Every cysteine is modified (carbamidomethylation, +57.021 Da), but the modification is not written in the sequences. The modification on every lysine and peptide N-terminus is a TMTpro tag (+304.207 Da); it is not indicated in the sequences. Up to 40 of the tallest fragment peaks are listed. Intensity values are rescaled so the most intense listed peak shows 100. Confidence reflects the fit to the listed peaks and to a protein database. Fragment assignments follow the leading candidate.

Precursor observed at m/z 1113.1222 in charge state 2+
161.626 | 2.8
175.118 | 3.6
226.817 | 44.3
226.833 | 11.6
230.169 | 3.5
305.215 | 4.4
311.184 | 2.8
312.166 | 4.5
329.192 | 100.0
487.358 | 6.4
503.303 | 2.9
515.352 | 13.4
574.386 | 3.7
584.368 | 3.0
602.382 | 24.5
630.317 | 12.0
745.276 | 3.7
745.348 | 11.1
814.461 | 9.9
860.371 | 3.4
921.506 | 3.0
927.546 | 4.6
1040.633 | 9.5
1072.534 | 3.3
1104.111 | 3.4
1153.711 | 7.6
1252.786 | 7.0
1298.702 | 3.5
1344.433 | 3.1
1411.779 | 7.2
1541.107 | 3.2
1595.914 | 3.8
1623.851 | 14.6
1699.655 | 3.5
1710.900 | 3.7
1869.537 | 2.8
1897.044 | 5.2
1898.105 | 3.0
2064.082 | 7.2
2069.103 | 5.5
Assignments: y1 +R = 175.12; y3 +PG = 329.19; y6 +VSD = 630.32; y7 +D = 745.35; y8 +D = 860.37; y10 +VL = 1072.53; y12 +LL = 1298.70; y13 +I = 1411.78; y15 +PD = 1623.85; y16 +S = 1710.90; b2 +PL = 515.35; b3 +S = 602.38; b5 +PD = 814.46; b6 +I = 927.55; b7 +L = 1040.63; b8 +L = 1153.71; b9 +V = 1252.79; b12 +LDD = 1595.91; b15 +VSD = 1897.04; y3-H2O = 311.18; y3-NH3 = 312.17; b3-H2O = 584.37; a2 = 487.36; a3 = 574.39; parent-H2O++ = 1104.11; whole tag = 305.22
Peptide: PLSPDILLVLDDVSDPGR
P(correct): 99%
Molecular formula: C93[13C]7H166N22[15N]2O32; Calculated monoisotopic mass: 2224.2276 Da; Bonds covered: 12 of 17; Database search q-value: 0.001; Neutral mass: 2224.230 Da

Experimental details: Enzymatic digestion was performed using trypsin. The mass spectrometer was Orbitrap Fusion Lumos.